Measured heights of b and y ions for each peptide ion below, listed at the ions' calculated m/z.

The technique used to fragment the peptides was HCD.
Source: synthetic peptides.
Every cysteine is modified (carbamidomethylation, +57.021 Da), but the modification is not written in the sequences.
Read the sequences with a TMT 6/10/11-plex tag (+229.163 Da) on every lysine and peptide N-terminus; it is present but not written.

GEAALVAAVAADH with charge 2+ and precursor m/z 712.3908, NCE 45
[156.077, 88] "y1"
[271.104, 25] "y2"
[287.192, 5] "b1"
[342.141, 7] "y3"
[413.178, 4] "y4"
[416.234, 21] "b2"
[487.271, 35] "b3"
[558.308, 94] "b4"
[671.393, 100] "b5"
[770.461, 33] "b6"
[841.498, 22] "b7"
[912.535, 8] "b8"

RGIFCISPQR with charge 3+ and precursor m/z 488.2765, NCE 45
[175.119, 100] "y1"
[193.639, 16] "b1 2+"
[200.619, 8] "y3 2+"
[222.150, 22] "b2 2+"
[278.692, 10] "b3 2+"
[303.178, 11] "y2"
[352.226, 20] "b4 2+"
[386.271, 8] "b1"
[400.230, 44] "y3"
[432.242, 58] "b5 2+"
[443.293, 14] "b2"
[487.262, 60] "y4"
[488.784, 12] "b6 2+"
[532.300, 7] "b7 2+"
[556.377, 10] "b3"
[600.346, 25] "y5"
[703.445, 13] "b4"
[760.377, 18] "y6"
[863.476, 7] "b5"
[907.445, 9] "y7"
[1020.530, 2] "y8"
[1077.551, 4] "y9"

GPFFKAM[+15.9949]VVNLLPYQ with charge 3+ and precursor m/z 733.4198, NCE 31
[147.076, 23] "y1"
[287.192, 1] "b1"
[310.140, 17] "y2"
[407.193, 69] "y3"
[518.323, 5] "b5 2+"
[520.277, 3] "y4"
[553.842, 3] "b6 2+"
[627.359, 10] "b7 2+"
[676.894, 13] "b8 2+"
[726.428, 15] "b9 2+"
[783.449, 61] "b10 2+"
[839.991, 100] "b11 2+"
[896.533, 74] "b12 2+"
[1026.591, 1] "b14 2+"

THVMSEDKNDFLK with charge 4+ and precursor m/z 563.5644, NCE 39
[234.642, 22] "b2 2+"
[284.176, 22] "b3 2+"
[331.218, 15] "b1"
[349.696, 4] "b4 2+"
[376.276, 42] "y1"
[393.212, 3] "b5 2+"
[462.920, 2] "b8 3+"
[468.277, 100] "b2"
[489.360, 31] "y2"
[515.247, 2] "b7 2+"
[539.277, 4] "b10 3+"
[567.345, 21] "b3"
[611.882, 13] "y6 2+"
[636.428, 16] "y3"
[669.395, 9] "y7 2+"
[698.386, 3] "b4"
[733.916, 7] "y8 2+"
[750.898, 2] "b9 2+"
[751.455, 4] "y4"
[777.432, 23] "y9 2+"
[785.418, 1] "b5"
[808.411, 5] "b10 2+"
[842.953, 12] "y10 2+"
[865.498, 3] "y5"

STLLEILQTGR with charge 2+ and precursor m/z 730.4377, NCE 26
[175.119, 11] "y1"
[317.202, 29] "b1"
[418.250, 18] "b2"
[531.334, 55] "b3"
[574.331, 20] "y5"
[644.418, 44] "b4"
[687.415, 87] "y6"
[773.461, 100] "b5"
[816.457, 49] "y7"
[886.545, 56] "b6"
[929.541, 55] "y8"
[999.629, 44] "b7"
[1042.625, 18] "y9"
[1127.687, 16] "b8"
[1143.673, 37] "y10"

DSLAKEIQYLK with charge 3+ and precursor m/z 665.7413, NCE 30
[345.197, 43] "b1"
[376.276, 55] "y1"
[432.229, 9] "b2"
[487.308, 30] "b5 2+"
[489.360, 40] "y2"
[545.313, 11] "b3"
[551.829, 81] "b6 2+"
[608.371, 83] "b7 2+"
[616.350, 6] "b4"
[652.423, 38] "y3"
[672.400, 100] "b8 2+"
[690.437, 13] "y7 2+"
[725.955, 17] "y8 2+"
[753.932, 34] "b9 2+"
[780.482, 43] "y4"
[782.497, 17] "y9 2+"
[810.474, 21] "b10 2+"
[826.013, 30] "y10 2+"
[893.566, 17] "y5"

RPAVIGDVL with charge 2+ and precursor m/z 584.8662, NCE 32
[132.102, 3] "y1"
[231.170, 3] "y2"
[327.218, 2] "b4 2+"
[383.760, 3] "b5 2+"
[386.271, 2] "b1"
[412.271, 2] "b6 2+"
[469.785, 100] "b7 2+"
[519.319, 20] "b8 2+"
[653.430, 2] "b4"
[766.514, 1] "b5"
[823.535, 1] "b6"
[938.562, 6] "b7"
[1037.630, 1] "b8"

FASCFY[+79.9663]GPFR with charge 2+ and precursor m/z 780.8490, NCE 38
[175.119, 100] "y1"
[322.187, 5] "y2"
[377.239, 84] "b1"
[419.240, 24] "y3"
[448.276, 58] "b2"
[476.262, 31] "y4"
[535.308, 29] "b3"
[695.338, 55] "b4"
[719.291, 12] "y5"
[842.407, 53] "b5"
[866.360, 14] "y6"
[1026.390, 7] "y7"
[1085.437, 24] "b6"
[1113.422, 26] "y8"
[1142.458, 38] "b7"
[1184.459, 39] "y9"